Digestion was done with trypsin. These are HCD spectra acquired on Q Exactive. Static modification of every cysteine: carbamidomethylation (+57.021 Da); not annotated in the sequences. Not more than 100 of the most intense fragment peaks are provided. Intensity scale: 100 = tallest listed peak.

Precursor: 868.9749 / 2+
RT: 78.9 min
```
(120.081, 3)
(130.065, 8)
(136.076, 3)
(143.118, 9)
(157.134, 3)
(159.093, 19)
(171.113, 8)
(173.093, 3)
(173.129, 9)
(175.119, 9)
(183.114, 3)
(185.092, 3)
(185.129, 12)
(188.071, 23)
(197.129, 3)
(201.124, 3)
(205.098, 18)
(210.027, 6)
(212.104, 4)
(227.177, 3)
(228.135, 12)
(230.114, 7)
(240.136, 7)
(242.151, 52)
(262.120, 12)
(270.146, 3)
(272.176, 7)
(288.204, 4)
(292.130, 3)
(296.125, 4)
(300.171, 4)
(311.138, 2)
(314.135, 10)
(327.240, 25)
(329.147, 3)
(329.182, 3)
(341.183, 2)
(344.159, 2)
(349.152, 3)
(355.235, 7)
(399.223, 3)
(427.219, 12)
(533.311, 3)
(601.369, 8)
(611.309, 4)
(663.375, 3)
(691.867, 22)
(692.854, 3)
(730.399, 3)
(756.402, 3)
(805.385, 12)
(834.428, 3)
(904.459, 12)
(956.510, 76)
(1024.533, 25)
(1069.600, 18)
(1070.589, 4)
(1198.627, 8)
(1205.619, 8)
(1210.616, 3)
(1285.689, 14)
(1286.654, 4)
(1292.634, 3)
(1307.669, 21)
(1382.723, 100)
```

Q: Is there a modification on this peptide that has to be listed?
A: No, none.

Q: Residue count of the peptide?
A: Length: 16 residues.

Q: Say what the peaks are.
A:
| m/z | ion |
|---|---|
| 175.119 | y1+ |
| 288.204 | y2+ |
| 601.369 | y5+ |
| 956.510 | y8+ |
| 1069.600 | y9+ |
| 1198.627 | y10+ |
| 1382.723 | y12+ |
| 691.867 | y12++ |
| 185.129 | b2+ |
| 242.151 | b3+ |
| 355.235 | b4+ |
| 157.134 | a2+ |
| 327.240 | a4+ |
| 143.118 | internal GL-CO |
| 171.113 | internal GL |
| 185.092 | internal PS |
| 296.125 | internal PSE-H2O |
| 314.135 | internal PSE |
| 427.219 | internal LPSE |

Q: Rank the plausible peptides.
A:
  LAGLPSELPEELAELR (prob. 0.99)

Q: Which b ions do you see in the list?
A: b2, b3 and b4.

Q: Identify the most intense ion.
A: For m/z 1382.723, the assignment is y12+: the last 12 residues (PSELPEELAELR), charge 1+.

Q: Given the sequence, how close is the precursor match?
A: A theoretical m/z of 868.9751 puts the error at -0.2 ppm.